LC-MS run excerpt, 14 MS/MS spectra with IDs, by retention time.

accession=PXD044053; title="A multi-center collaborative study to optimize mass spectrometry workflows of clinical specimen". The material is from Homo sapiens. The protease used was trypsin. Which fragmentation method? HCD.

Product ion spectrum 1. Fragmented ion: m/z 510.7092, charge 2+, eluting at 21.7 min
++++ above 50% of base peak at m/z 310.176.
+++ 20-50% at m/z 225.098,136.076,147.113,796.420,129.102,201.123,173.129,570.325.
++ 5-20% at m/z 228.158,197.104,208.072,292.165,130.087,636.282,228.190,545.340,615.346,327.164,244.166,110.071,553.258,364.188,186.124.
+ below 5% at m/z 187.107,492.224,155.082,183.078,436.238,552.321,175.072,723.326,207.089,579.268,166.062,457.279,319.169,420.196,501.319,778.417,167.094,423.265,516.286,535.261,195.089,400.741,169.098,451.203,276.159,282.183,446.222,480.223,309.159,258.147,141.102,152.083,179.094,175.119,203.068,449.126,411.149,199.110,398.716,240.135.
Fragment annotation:
y1 +K	147.113
y2 +E	276.159
y4 +SE	492.224
y5 +S	579.268
y6 +G	636.282
y7 +S	723.326
b2 +[Gln->pyro-Glu]-QA	183.078
y1-H2O	129.102
y1-NH3	130.087
y2-H2O	258.147
a2	155.082
Proposed peptide: [Gln->pyro-Glu]-QADSGSSEEK
Confidence: good
Other possibilities: none found

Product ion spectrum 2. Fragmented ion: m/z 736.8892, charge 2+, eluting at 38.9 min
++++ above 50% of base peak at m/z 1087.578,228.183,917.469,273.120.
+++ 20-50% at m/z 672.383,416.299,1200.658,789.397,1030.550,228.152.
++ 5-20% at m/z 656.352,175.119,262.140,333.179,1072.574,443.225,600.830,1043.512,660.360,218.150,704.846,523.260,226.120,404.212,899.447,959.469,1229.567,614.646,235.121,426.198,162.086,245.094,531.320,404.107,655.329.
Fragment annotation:
y3 +LRK	416.299
y4 +D	531.320
y5 +E	660.360
y6 +E	789.397
y7 +Q	917.469
y8 +I	1030.550
y9 +G	1087.578
y10 +L	1200.658
y10++	600.830
b3 +SGQ	273.120
b5 +LG	443.225
y7-H2O	899.447
y11-NH3++	656.352
b5-NH3	426.198
b12-NH3++	655.329
Proposed peptide: SGQLGIQEEDLRK
Confidence: firm
Other possibilities: none found

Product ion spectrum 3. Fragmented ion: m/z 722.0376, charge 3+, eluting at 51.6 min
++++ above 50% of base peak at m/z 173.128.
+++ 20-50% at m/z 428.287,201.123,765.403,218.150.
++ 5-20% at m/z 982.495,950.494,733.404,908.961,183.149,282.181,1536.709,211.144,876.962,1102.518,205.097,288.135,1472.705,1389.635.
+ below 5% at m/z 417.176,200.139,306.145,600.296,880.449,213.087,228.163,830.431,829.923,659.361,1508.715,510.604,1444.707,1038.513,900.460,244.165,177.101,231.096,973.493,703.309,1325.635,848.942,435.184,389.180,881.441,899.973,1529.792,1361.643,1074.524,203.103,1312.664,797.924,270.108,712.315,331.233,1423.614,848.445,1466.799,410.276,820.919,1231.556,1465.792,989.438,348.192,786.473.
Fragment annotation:
y2 +AK	218.150
y3 +I	331.233
y4 +P	428.287
y8	786.473
y12++	659.361
y14 +PD	1529.792
y14++	765.403
y15++ +E	829.923
y16++ +T	880.449
y17++ +G	908.961
y18++ +F	982.495
b2 +TV	201.123
b3 +F	348.192
y2-H2O	200.139
y4-H2O	410.276
y14-CH4SO	1465.792
y14-CH4SO++	733.404
y15-CH4SO++	797.924
y15-H2O++	820.919
y16-CH4SO++	848.445
y17-CH4SO++	876.962
y18-CH4SO++	950.494
y18-H2O++	973.493
a2	173.128
internal FG-CO	177.101
internal IP-CO	183.149
internal TE-CO	203.103
internal FG	205.097
internal IP	211.144
internal PD	213.087
internal TE	231.096
internal PIA	282.181
internal FGT-H2O	288.135
internal FGT	306.145
internal FGTE	435.184
y15++ isotope	830.431
y16-CH4SO++ isotope	848.942
y14-CH4SO isotope	1466.799
Proposed peptide: TVFGTEPDM[Oxidation]IRDGSTIPIAK
Confidence: firm
Other possibilities: none found

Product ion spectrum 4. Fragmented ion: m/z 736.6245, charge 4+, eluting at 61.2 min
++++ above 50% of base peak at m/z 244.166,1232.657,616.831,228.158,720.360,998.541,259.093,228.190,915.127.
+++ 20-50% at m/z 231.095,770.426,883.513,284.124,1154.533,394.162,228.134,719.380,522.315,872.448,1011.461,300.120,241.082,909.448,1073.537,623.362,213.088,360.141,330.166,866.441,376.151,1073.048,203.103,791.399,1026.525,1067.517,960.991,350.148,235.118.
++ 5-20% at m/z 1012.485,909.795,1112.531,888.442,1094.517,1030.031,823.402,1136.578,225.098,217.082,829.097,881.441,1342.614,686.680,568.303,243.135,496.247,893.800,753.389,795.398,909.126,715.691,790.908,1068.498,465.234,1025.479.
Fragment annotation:
y4	522.315
y5 +T	623.362
y6 +F	770.426
y7 +L	883.513
y8 +D	998.541
y9++ +H	568.303
y10 +P	1232.657
y10++	616.831
y16++	960.991
y17+++ +H	686.680
y18++ +S	1073.048
y18+++	715.691
y19+++ +L	753.389
y20+++ +N	791.399
y21+++ +L	829.097
y23+++ +EE	915.127
b3 +SLE	330.166
internal PHD	350.148
Proposed peptide: SLEELNLSHNNLM[Oxidation]SLPHDLFTPLHR
Confidence: firm
Other possibilities: none found

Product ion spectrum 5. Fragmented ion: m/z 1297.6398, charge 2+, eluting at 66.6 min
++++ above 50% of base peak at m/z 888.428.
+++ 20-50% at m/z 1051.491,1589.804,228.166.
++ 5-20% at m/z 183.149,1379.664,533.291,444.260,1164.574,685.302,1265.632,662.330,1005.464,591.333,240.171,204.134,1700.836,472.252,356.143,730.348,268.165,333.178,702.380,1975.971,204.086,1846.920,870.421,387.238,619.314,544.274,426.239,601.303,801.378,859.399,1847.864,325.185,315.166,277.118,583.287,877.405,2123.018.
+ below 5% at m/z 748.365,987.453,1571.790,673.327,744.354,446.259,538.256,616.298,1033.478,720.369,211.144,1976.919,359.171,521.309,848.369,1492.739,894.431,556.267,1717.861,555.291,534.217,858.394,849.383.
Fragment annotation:
y2 +GK	204.134
y3 +E	333.178
y4 +L	446.259
y5 +S	533.291
y6 +E	662.330
y8 +PE	888.428
y9 +Y	1051.491
y10 +I	1164.574
y11 +T	1265.632
y12 +N	1379.664
y13 +I	1492.739
y14 +P	1589.804
y15 +Q	1717.861
y16 +E	1846.920
y18 +FE	2123.018
b4	359.171
b5 +I	472.252
b6 +F	619.314
b7 +E	748.365
b8 +E	877.405
b9 +Q	1005.464
y3-H2O	315.166
y8-H2O	870.421
y9-H2O	1033.478
y14-H2O	1571.790
y15-NH3	1700.836
b7-H2O	730.348
b8-H2O	859.399
b9-H2O	987.453
a5	444.260
a7	720.369
internal PI-CO	183.149
internal PI	211.144
internal GPI	268.165
internal FE	277.118
internal PIN	325.185
internal PEE	356.143
internal FEEQ	534.217
internal PIFEE	616.298
internal PEESLE	685.302
internal PINTIY	702.380
internal PIFEEQ	744.354
Proposed peptide: GFGPIFEEQPINTIYPEESLEGK
Confidence: firm
Other possibilities: none found

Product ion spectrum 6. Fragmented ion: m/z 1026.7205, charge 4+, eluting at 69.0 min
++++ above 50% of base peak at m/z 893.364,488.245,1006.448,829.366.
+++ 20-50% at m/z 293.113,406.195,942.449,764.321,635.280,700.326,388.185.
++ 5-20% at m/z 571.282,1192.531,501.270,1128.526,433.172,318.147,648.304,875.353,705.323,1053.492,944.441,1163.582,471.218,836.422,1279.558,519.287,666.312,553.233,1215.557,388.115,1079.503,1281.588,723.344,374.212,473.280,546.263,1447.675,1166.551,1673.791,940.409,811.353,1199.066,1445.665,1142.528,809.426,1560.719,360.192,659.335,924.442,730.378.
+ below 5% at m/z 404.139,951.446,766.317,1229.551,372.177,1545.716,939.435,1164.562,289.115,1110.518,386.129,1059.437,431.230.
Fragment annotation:
y4	488.245
y5 +M[Oxidation]	635.280
y5++	318.147
y6 +E	764.321
y7 +E	893.364
y8 +I	1006.448
y9 +W	1192.531
y10 +S	1279.558
b2 +EY	293.113
b3 +L	406.195
b5 +IM[Oxidation]	666.312
b7 +GL	836.422
b8 +D	951.446
b10 +GA	1079.503
y4-NH3	471.218
y5-CH4SO	571.282
y6-CH4SO	700.326
y7-CH4SO	829.366
y7-H2O	875.353
y8-CH4SO	942.449
y9-CH4SO	1128.526
y10-CH4SO	1215.557
b3-H2O	388.185
b4-H2O	501.270
b5-H2O	648.304
b6-CH4SO	659.335
b6-H2O	705.323
internal SNS	289.115
internal IEE	372.177
internal LIM[Oxidation]	374.212
internal DSNS	404.139
internal LIM[Oxidation]G	431.230
internal M[Oxidation]GLD	433.172
internal PQYLLD	730.378
Proposed peptide: EYLIM[Oxidation]GLDGATYDLEGHPQYLLDSNSWIEEM[Oxidation]PSER
Confidence: good
Other possibilities: none found

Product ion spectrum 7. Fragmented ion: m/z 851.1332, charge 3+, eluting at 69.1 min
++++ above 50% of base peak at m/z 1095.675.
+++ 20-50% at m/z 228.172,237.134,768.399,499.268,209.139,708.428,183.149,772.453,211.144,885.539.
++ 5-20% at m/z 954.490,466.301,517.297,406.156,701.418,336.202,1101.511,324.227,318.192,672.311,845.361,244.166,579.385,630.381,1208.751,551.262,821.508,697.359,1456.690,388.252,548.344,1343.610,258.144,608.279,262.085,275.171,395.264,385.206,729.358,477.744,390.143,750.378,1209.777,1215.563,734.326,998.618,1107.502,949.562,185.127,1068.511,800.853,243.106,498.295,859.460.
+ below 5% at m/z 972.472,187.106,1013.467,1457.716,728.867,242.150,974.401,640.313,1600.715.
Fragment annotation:
y2 +QK	275.171
y3 +I	388.252
y4 +E	517.297
y5 +I	630.381
y6 +A	701.418
y7 +A	772.453
y8 +L	885.539
y9 +L	998.618
y10 +P	1095.675
y10++	548.344
y11 +L	1208.751
b2 +HV	237.134
b3 +V	336.202
b4 +Y	499.268
b6 +PT	697.359
b7 +A	768.399
b8 +W	954.490
b8++	477.744
b9 +M[Oxidation]	1101.511
b9++	551.262
b10 +N	1215.563
b10++	608.279
b11 +Q	1343.610
b11++	672.311
b12 +L	1456.690
b12++	728.867
y2-NH3	258.144
b3-H2O	318.192
a2	209.139
internal LP-CO	183.149
internal LA	185.127
internal LP	211.144
internal QL	242.150
internal NQ	243.106
internal M[Oxidation]N	262.085
internal LPL	324.227
internal AAIE	385.206
internal M[Oxidation]NQ	390.143
internal PLLA	395.264
internal PLLAA	466.301
internal PLLAAI	579.385
Proposed peptide: HVVYPTAWM[Oxidation]NQLPLLAAIEIQK
Confidence: firm
Other possibilities: none found

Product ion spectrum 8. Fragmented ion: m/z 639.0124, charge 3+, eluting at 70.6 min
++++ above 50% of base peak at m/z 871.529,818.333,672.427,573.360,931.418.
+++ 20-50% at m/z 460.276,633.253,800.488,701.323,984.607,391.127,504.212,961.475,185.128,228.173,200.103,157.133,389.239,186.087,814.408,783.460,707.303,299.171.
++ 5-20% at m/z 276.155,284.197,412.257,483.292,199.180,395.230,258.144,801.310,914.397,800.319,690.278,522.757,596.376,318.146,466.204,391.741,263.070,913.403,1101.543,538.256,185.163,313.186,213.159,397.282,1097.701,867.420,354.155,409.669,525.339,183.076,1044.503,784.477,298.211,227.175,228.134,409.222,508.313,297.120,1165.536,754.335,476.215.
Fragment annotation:
y2 +EK	276.155
y3 +L	389.239
y4 +A	460.276
y5 +L	573.360
y6 +V	672.427
y7 +Q	800.488
y8 +A	871.529
y9 +L	984.607
y10 +L	1097.701
b2 +M[Oxidation]D	263.070
b3 +Q	391.127
b4 +L	504.212
b5 +E	633.253
b6 +G	690.278
b7 +Q	818.333
b8 +L	931.418
b9 +L	1044.503
y2-H2O	258.144
y7-NH3	783.460
y7-H2O++	391.741
b7-CH4SO	754.335
b7-H2O	800.319
b7-NH3	801.310
b8-CH4SO	867.420
b8-H2O	913.403
b8-NH3	914.397
a4	476.215
internal LA-CO	157.133
internal LA	185.128
internal VL-CO	185.163
internal GQ	186.087
internal LL-CO	199.180
internal AQ	200.103
internal VL	213.159
internal LL	227.175
internal QV	228.134
internal VLA	284.197
internal LLA	298.211
internal GQL	299.171
internal LAQ	313.186
internal VLAL	397.282
internal GQLL	412.257
Proposed peptide: M[Oxidation]DQLEGQLLAQVLALEK
Confidence: firm
Other possibilities: none found

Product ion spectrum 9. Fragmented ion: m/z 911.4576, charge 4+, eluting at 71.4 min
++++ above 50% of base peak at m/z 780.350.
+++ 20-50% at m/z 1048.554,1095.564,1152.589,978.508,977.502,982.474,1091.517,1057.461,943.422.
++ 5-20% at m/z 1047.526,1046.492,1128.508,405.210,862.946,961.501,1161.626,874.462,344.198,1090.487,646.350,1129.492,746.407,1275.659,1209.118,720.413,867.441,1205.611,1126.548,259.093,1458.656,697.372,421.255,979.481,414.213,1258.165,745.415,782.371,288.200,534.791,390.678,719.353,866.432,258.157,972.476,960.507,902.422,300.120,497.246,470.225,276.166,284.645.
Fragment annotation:
y2 +TR	276.166
y3 +E	405.210
y6 +PYD	780.350
y6++	390.678
y7 +Y	943.422
y8 +N	1057.461
y9 +A	1128.508
y19++	1046.492
y21++ +VL	1152.589
b4	421.255
b6 +WI	720.413
b7 +M[Oxidation]	867.441
b8 +D	982.474
b9 +I	1095.564
b23++	1258.165
y2-H2O	258.157
b17-NH3++	960.507
internal PFV	344.198
Proposed peptide: AVIHWIM[Oxidation]DIPFVLSANLHGGDLVANYPYDETR
Confidence: good
Other possibilities: none found

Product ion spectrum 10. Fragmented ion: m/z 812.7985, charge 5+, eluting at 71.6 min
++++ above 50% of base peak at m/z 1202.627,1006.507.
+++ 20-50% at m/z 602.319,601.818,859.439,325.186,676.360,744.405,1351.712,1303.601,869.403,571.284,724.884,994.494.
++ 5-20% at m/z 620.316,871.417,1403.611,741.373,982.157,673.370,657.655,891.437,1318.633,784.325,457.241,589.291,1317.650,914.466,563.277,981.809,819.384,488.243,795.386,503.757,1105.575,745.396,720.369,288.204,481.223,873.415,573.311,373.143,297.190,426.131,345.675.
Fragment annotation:
y2 +LR	288.204
y5 +TFH	673.370
y6 +A	744.405
y7 +D	859.439
y8 +F	1006.507
y8++	503.757
y9 +V	1105.575
y10 +P	1202.627
y10++	601.818
y11 +D	1317.650
internal PNL	325.186
internal M[Oxidation]YD	426.131
y10++ isotope	602.319
Proposed peptide: TFPNLYTLATGLYPESHGIVGNSM[Oxidation]YDPVFDATFHLR
Confidence: good
Other possibilities: none found

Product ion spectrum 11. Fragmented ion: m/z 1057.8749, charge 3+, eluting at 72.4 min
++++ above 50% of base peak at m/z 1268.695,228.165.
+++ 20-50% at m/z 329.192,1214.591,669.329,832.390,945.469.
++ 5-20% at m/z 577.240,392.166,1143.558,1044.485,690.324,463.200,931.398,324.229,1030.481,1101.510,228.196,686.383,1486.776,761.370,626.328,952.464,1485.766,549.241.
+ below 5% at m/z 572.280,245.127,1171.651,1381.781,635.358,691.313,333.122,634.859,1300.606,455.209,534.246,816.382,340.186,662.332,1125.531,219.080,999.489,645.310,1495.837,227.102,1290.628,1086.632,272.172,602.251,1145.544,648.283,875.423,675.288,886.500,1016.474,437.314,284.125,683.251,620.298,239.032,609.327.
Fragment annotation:
y2 +PR	272.172
y3 +G	329.192
y5 +QD	572.280
y6 +P	669.329
y7 +Y	832.390
y8 +L	945.469
y10 +LL	1171.651
y11 +P	1268.695
y11++	634.859
y12 +I	1381.781
y13 +N	1495.837
b3 +IPE	340.186
b7	816.382
b9 +EV	1044.485
b10 +V	1143.558
b11 +A	1214.591
y11-NH3++	626.328
b10-H2O	1125.531
internal M[Oxidation]A	219.080
internal PE	227.102
internal PF	245.127
internal IPL	324.229
internal M[Oxidation]AN	333.122
internal PFM[Oxidation]	392.166
internal IPLL	437.314
internal PELD	455.209
internal APFM[Oxidation]	463.200
internal PFM[Oxidation]AN	577.240
internal PELDM[Oxidation]	602.251
internal PFM[Oxidation]ANI	690.324
y11++ isotope	635.358
Proposed peptide: IPELDM[Oxidation]TEVVAPFM[Oxidation]ANIPLLLYPQDGPR
Confidence: firm
Other possibilities: none found

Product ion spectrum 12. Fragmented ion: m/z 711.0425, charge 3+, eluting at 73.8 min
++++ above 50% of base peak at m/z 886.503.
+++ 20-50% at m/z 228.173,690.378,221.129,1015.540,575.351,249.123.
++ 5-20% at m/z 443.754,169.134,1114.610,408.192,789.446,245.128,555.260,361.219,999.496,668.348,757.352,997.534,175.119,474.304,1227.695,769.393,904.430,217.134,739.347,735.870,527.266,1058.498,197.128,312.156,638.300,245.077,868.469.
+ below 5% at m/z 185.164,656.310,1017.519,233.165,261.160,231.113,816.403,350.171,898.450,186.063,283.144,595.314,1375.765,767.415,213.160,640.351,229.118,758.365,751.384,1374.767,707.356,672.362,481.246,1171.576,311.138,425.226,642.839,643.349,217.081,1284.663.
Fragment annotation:
y1 +R	175.119
y3 +SV	361.219
y4 +L	474.304
y5 +T	575.351
y6 +D	690.378
y7 +V	789.446
y8 +P	886.503
y8++	443.754
y9 +E	1015.540
y10 +V	1114.610
y11 +L	1227.695
y12 +F	1374.767
b2 +TF	249.123
b3 +T	350.171
b6 +PFY	757.352
b7 +F	904.430
y6-H2O	672.362
y9-H2O	997.534
b2-H2O	231.113
b6-H2O	739.347
b8-H2O	999.496
a2	221.129
internal PV-CO	169.134
internal LV-CO	185.164
internal PV	197.128
internal LV	213.160
internal DT	217.081
internal PF-CO	217.134
internal VE	229.118
internal FL-CO	233.165
internal PF	245.128
internal FL	261.160
internal FY-CO	283.144
internal FY	311.138
internal PVD	312.156
internal PFY	408.192
internal PFYF	555.260
internal PFYFL	668.348
internal PFYFLV	767.415
y12 isotope	1375.765
Proposed peptide: TFTPFYFLVEPVDTLSVR
Confidence: firm
Other possibilities: none found

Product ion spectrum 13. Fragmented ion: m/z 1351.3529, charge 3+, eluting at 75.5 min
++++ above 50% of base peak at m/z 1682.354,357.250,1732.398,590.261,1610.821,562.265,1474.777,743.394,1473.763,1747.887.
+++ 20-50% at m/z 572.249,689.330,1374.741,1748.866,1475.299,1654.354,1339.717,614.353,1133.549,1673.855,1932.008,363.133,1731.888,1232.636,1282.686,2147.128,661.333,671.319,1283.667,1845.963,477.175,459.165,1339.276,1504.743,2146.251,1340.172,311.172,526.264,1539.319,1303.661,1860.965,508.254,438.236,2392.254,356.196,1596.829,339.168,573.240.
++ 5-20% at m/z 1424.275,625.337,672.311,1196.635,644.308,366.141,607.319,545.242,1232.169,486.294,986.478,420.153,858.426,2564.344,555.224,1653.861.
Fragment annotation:
y3 +PLK	357.250
y4 +E	486.294
y6 +GA	614.353
y7 +E	743.394
y8 +D	858.426
y9 +Q	986.478
y10 +F	1133.549
y11 +V	1232.636
y12 +A	1303.661
y14 +GL	1473.763
y15 +H	1610.821
y16 +H	1747.887
y17 +L	1860.965
y18 +A	1932.008
y22	2392.254
y22++	1196.635
y23++ +A	1232.169
y24 +T	2564.344
y24++	1282.686
y26++ +AL	1374.741
y27++ +V	1424.275
y28++ +T	1474.777
y29++ +E	1539.319
y30++ +D	1596.829
y31++ +N	1653.861
y32++ +G	1682.354
y33++ +V	1731.888
b3 +SM[Oxidation]Q	363.133
b4 +G	420.153
b5 +G	477.175
b6 +L	590.261
b7 +V	689.330
y32-NH3++	1673.855
b5-H2O	459.165
b6-CH4SO	526.264
b6-H2O	572.249
b6-NH3	573.240
b7-H2O	671.319
b7-NH3	672.311
a6	562.265
a7	661.333
internal QGGL	356.196
y31++ isotope	1654.354
y33++ isotope	1732.398
Proposed peptide: SM[Oxidation]QGGLVGNDETVALTAFVTIALHHGLAVFQDEGAEPLK
Confidence: firm
Other possibilities: none found

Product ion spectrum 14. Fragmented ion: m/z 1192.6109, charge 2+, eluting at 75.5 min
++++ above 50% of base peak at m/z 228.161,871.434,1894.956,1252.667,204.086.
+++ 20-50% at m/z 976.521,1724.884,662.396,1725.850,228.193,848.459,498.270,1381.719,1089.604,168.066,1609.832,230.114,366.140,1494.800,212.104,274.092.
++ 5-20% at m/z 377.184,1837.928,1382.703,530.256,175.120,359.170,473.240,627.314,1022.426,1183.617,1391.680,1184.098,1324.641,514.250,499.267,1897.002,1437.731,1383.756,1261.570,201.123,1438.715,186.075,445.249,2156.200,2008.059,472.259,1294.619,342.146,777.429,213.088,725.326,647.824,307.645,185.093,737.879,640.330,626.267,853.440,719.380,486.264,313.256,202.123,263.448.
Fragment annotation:
y1 +R	175.120
y5	662.396
y6 +D	777.429
y7 +A	848.459
y8 +Q	976.521
y9 +L	1089.604
y10 +Y	1252.667
y11 +E	1381.719
y12 +L	1494.800
y13 +D	1609.832
y15 +LD	1837.928
y16 +G	1894.956
y17 +L	2008.059
b2 +QT	230.114
b3 +F	377.184
b2-H2O	212.104
b2-NH3	213.088
b3-H2O	359.170
b4-H2O	472.259
b4-NH3	473.240
b5-NH3	530.256
b12-NH3	1391.680
precursor-H2O++	1183.617
precursor-NH3++	1184.098
Proposed peptide: QTFLGLDDLEYLQADFNLLR
Confidence: firm
Other possibilities: none found